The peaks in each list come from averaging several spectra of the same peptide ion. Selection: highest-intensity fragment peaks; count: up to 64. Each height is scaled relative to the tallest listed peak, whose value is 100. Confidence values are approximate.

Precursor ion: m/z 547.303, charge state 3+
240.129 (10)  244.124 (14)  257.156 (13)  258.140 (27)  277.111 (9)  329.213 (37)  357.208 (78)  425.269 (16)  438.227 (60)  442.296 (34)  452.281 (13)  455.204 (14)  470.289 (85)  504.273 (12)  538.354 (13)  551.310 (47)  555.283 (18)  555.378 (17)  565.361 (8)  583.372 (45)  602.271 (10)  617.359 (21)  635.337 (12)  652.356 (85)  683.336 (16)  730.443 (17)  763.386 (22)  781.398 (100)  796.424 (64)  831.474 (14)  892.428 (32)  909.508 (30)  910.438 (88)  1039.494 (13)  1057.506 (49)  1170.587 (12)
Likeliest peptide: ISGVILFEETLYQK
Confidence in the match: 99%
PTMs: none | Monoisotopic mass: 1638.8869 Da | Intensity explained: 79% | Source protein: Fructose-bisphosphate aldolase, cytoplasmic isozyme (P08440) | Order taken from the database: I1-G3, Y12-K14
Ions assigned: b3-H2O at 240.129; int(SGV) at 244.124; y2-H2O at 257.156; b3 at 258.140; int(FE) at 277.111; a4 at 329.213; b4 at 357.208; y3 at 438.227; a5 at 442.296; b5-H2O at 452.281; b5 at 470.289; y4 at 551.310; a6 at 555.378; b6-H2O at 565.361; b6 at 583.372; y5 at 652.356; b7 at 730.443; y6-H2O at 763.386; y6 at 781.398; y7-H2O at 892.428; y7 at 910.438; y8-H2O at 1039.494; y8 at 1057.506; y9 at 1170.587

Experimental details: The analysed material came from Zea mays. Fragmentation was carried out by CID.